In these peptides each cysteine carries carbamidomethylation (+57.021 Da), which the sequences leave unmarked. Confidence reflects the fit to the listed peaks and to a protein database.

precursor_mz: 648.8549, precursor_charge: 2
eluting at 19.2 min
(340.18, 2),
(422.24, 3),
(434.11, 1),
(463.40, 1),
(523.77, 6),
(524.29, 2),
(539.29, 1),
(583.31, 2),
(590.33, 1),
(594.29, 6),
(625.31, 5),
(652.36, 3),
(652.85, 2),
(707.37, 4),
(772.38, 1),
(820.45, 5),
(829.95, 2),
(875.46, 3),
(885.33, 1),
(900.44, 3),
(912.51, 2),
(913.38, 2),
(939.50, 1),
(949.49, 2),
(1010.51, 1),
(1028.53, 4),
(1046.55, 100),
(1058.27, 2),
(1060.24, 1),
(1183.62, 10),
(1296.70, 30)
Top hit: LHPEILGDFQK (99%)
Modifications: none; Elemental formula: C60H93N15O17; Theoretical neutral mass: 1295.6874 Da; Matched intensity: 84%; Backbone bonds with an ion: 7 of 10; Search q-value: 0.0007; Source protein: fructose-bisphosphate aldolase (P43SY_000986, A0AAD5M1U4); Location: 235-245; Order not fixed by the main ion series: G7-D8, F9-K11
Peaks accounted for: 422.24 (y3) | 523.77 (y9^2) | 583.31 (y10-18^2) | 590.33 (b5) | 594.29 (y5) | 707.37 (y6) | 820.45 (y7) | 875.46 (b8) | 949.49 (y8) | 1028.53 (y9-18) | 1046.55 (y9) | 1183.62 (y10) | 1296.70 (prec)

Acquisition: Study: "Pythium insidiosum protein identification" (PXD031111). Source species: Pythium sp. PV So7. The sample: strain: Pi-S; material: cell-free culture filtrate; medium: Sabouraud dextrose broth; time: 7 days; treatment: 25 °C (ambient temperature). Digestion: trypsin. Instrument = Bruker Daltonics micrOTOF series.